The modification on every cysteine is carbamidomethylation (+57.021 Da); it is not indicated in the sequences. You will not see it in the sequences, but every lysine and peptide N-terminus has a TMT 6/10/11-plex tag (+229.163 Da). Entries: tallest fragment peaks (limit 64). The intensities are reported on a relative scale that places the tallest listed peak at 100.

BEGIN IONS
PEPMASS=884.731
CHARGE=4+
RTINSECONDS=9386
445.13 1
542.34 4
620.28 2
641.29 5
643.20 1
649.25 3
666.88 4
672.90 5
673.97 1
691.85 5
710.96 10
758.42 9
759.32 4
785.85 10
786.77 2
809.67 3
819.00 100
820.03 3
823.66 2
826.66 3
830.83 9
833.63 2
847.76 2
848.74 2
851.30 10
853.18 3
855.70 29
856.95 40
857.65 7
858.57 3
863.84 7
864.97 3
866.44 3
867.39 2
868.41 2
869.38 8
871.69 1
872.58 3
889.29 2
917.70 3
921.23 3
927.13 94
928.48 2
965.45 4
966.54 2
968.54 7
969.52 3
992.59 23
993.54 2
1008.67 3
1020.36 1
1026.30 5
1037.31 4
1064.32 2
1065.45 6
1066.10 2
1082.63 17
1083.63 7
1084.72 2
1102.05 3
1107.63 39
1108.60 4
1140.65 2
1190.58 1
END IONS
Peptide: KKPSEAEEEAASAGGPQVNPIPVTDEVV
Certainty: 99%
Modified residues: only the fixed ones
Theoretical neutral mass: 3534.9026 Da
Source protein: Cytochrome b-245 light chain (Cyba, Q62737)
Taxon: Rattus norvegicus
Annotation: b15 3+ 710.96; y7 758.42; y7 13C 759.32; b17 3+ 785.85; b18 3+ 819.00; b19 3+ 856.95; b21 3+ 927.13; y9 968.54; y9 13C 969.52; b23 3+ 992.59; b14 2+ 1037.31; y10 1082.63; y10 13C 1083.63; b26 3+ 1107.63

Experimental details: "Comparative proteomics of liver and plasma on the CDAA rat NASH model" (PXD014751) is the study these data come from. Sample organism: Rattus norvegicus. Recorded for this sample: strain: Han Wistar (RjHan:WI); time: 12 weeks on diet; diet: CDAA and CSAA animals mixed in one TMT plex. The sample was digested using trypsin. The mass spectrometer used was Orbitrap Fusion Lumos, with CID as the fragmentation method. Low-resolution MS/MS; allow 0.5 m/z on fragment masses.